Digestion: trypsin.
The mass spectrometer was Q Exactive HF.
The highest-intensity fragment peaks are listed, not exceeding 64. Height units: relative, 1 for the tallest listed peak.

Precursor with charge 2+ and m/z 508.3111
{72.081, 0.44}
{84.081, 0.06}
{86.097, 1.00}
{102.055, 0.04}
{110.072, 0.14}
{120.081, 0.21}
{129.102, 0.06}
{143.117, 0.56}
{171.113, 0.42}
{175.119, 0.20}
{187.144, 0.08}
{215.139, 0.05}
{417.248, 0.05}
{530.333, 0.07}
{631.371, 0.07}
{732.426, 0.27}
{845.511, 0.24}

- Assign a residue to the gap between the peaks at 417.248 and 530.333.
  A gap of 113.085 fits leucine or isoleucine (L/I), residue mass 113.084.

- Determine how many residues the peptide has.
  The peptide is 9 residues long.

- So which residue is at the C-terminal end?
  That is arginine (R).

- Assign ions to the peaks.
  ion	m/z
y1	175.119
y3	417.248
y4	530.333
y6	732.426
y7	845.511
b2	171.113
a2	143.117
int. LT-CO	187.144
int. LT	215.139
immonium V	72.081
immonium L/I	86.097
immonium E	102.055

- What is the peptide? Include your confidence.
  AVLTTLLER [high]

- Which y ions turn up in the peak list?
  y1, y3, y4, y6 and y7.

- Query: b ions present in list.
  b2.

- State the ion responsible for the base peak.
  m/z 86.097 is immonium L/I: the immonium ion of leucine or isoleucine.

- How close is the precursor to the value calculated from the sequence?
  The m/z calculates to 508.3109, so the error is +0.3 ppm.